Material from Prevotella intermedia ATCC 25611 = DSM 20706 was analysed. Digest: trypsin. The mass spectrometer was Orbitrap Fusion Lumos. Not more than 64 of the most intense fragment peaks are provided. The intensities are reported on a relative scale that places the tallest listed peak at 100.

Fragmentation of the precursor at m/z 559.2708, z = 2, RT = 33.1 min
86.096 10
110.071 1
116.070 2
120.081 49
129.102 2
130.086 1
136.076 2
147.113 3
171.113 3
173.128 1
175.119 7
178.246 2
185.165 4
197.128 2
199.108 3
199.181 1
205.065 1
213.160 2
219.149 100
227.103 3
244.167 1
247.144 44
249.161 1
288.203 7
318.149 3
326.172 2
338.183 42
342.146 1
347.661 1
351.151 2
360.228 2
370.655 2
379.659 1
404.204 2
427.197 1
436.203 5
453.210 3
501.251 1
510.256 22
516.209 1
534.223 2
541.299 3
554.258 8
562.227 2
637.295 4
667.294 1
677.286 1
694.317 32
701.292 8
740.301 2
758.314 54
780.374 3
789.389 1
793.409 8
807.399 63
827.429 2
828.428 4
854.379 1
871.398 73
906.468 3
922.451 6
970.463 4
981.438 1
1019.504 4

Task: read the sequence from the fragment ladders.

Precursor m/z = 559.2708, charge = 2+, neutral mass = 1116.527 Da.

Series: y; read from: C-terminus; start: water plus a proton (19.018):
y1 175.119: +156.101 = R
y2 338.183: +163.064 = Y
y3 453.210: +115.027 = D
y4 554.258: +101.048 = T
y5 701.292: +147.034 = M(+15.99)
y6 758.314: +57.022 = G
y7 871.398: +113.084 = L/I
y8 970.463: +99.065 = V
Remainder from the last y ion to MH+: 147.07 = F

The b series goes from the N-terminus, and its starting value is a proton (1.007):
b2 247.144: +246.137 = a gap that fits F + V (order open)
b3 360.228: +113.084 = L/I

The matching peptide is FVLGM(+15.99)TDYR; 1116.527 Da is its calculated mass. Caveat: nothing in these steps tells L from I.

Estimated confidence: 99%
Peak annotations: 219.149 a(2)+; 871.398 y(7)+; 807.399 y(7)-CH4SO+; 758.314 y(6)+; 120.081 immonium F; 247.144 b(2)+; 338.183 y(2)+; 694.317 y(6)-CH4SO+; 86.096 immonium L/I; 701.292 y(5)+; 554.258 y(4)+; 175.119 y(1)+; 436.203 y(7)++; 185.165 VL-CO internal; 637.295 y(5)-CH4SO+; 970.463 y(8)+; 453.210 y(3)+; 318.149 LGM(+15.99) internal; 171.113 LG internal; 906.468 y(8)-CH4SO+; 351.151 y(5)++; 404.204 y(7)-CH4SO++; 360.228 b(3)+; 740.301 y(6)-H2O+; 213.160 VL internal; 370.655 y(6)-H2O++; 136.076 immonium Y; 342.146 y(5)-H2O++; 347.661 y(6)-CH4SO++; 379.659 y(6)++; 205.065 GM(+15.99) internal; 427.197 y(7)-H2O++; 854.379 y(7)-NH3+